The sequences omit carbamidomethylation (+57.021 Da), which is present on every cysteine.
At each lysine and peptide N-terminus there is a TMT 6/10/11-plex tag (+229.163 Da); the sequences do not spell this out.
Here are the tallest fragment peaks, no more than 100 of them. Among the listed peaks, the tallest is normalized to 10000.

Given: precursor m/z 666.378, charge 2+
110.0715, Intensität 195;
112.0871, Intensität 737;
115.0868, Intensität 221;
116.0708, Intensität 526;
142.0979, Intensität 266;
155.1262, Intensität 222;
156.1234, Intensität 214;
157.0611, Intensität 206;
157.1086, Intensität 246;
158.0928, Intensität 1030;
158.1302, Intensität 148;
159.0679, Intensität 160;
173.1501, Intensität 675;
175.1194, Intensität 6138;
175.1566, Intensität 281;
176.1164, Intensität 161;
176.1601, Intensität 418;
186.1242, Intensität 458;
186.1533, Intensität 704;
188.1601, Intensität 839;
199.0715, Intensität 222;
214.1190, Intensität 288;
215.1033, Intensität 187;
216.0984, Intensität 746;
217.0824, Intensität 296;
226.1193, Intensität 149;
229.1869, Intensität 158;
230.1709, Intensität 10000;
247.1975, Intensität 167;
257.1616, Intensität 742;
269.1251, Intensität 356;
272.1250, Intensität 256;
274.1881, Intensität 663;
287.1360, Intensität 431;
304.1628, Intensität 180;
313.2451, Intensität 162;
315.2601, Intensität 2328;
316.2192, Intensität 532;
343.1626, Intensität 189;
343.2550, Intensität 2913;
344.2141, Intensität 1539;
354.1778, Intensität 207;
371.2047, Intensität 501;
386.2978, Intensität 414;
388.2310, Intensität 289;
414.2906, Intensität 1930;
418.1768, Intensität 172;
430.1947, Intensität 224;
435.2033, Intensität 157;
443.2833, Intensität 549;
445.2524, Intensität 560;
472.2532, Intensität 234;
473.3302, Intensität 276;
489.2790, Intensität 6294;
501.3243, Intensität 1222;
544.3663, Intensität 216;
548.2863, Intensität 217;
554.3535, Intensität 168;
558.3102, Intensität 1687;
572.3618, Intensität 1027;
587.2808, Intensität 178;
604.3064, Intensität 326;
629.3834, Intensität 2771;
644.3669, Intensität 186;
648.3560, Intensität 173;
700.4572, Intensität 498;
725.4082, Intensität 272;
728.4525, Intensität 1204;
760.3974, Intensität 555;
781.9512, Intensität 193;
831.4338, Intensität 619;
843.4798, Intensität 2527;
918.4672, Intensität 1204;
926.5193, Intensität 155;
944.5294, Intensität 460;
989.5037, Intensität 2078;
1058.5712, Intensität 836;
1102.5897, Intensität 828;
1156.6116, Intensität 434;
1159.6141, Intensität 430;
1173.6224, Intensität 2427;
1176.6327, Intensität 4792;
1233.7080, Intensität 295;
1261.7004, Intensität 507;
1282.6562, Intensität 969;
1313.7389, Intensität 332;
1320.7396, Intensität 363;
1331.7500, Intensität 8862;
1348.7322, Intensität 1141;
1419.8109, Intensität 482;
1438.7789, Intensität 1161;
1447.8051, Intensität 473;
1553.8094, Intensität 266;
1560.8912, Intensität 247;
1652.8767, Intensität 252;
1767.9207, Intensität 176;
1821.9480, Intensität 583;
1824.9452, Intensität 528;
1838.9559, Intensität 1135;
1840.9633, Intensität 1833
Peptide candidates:
1. LASAGVDTNVR | 0.99
Modified residues: only the fixed ones | Explained intensity: 66% | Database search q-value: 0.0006 | Organism: Homo sapiens | Observed mass: 1330.741 Da | Residues the ladder does not order: none
Peak labels: 112.09: imm R-NH3, 157.11: y1-H2O, 158.09: y1-NH3, 175.12: y1, 186.12: int NV-CO, 199.07: int DT-H2O, 214.12: int NV, 215.10: int VD, 216.10: int TN, 217.08: int DT, 230.17: whole tag, 257.16: y2-NH3, 272.13: int GVD, 274.19: y2, 287.14: int ASAG, 315.26: a1, 343.16: int AGVD, 343.26: b1, 371.20: y3-NH3, 386.30: a2, 388.23: y3, 414.29: b2, 430.19: int VDTN, 472.25: y4-NH3, 473.33: a3, 489.28: y4, 501.32: b3, 544.37: a4, 554.35: b4-H2O, 572.36: b4, 587.28: y5-NH3, 604.31: y5, 629.38: b5, 700.46: a6, 728.45: b6, 760.40: y7, 831.43: y8, 843.48: b7, 918.47: y9, 926.52: b8-H2O, 944.53: b8, 989.50: y10, 1058.57: b9, 1331.75: parent

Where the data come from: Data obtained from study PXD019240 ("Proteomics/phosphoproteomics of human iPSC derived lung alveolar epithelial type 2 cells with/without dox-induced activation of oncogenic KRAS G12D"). Sample origin: Homo sapiens. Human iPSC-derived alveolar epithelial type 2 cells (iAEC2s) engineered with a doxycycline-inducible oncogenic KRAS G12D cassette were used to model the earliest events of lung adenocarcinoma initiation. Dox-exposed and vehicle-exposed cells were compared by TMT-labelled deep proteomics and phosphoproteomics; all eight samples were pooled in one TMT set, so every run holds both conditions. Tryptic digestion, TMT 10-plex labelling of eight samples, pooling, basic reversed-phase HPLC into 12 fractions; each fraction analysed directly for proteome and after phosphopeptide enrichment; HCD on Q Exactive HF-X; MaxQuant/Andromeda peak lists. Recorded for this sample: strain: iPSC line with NKX2-1 GFP and SFTPC tdTomato reporters; material: iPSC-derived alveolar epithelial type 2 cells; genotype: doxycycline-inducible KRAS G12D in AAVS1; extract: whole proteome; tmt mix: doxycycline vs vehicle. The sample was digested using trypsin. What were the spectra measured on? Q Exactive HF-X. Charge deconvolution was applied to those fragments whose charge was readable.